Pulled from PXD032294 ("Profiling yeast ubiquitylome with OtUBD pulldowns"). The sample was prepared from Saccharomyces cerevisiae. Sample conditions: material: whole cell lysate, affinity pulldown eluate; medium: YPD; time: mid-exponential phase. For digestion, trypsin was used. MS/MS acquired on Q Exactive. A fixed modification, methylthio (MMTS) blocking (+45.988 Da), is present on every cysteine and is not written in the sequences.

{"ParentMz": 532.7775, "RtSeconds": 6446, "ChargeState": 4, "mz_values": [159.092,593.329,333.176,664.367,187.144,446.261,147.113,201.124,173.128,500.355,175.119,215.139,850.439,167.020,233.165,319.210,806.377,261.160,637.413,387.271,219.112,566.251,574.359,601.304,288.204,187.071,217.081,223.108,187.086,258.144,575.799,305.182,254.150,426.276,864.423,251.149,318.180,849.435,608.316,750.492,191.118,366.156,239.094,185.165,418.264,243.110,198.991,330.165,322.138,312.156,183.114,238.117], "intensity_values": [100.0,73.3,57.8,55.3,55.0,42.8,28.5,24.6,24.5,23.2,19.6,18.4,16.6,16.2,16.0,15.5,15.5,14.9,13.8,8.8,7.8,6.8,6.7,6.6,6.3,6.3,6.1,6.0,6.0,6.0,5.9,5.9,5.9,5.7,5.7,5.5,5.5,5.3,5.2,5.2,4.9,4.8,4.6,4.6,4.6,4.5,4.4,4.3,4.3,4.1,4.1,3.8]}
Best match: LSENDKHIVNQWAFIGEK
Conf.: firm, 99%
Mods: none; Chemical formula: C96H146N26O29; Explained intensity: 66%; Bond coverage: 9 of 17; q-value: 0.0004; Measured neutral mass: 2127.081 Da; Order taken from the database: L1-S2, N4-N10, G16-E17
Assignments: y1 +K at 147.11, y3 +GE at 333.18, y4 +I at 446.26, y5 +F at 593.33, y6 +A at 664.37, y7 +W at 850.44, b2 +LS at 201.12, b3 +E at 330.17, b10^2 at 575.80, y2-H2O at 258.14, b2-H2O at 183.11, b3-H2O at 312.16, b7-H2O at 806.38, a2 at 173.13, int(GE) at 187.07, int(AF-CO) at 191.12, int(SE) at 217.08, int(AF) at 219.11, int(FI-CO) at 233.17, int(NQ) at 243.11, int(HI) at 251.15, int(FI) at 261.16, int(FIG) at 318.18, Imm-W at 159.09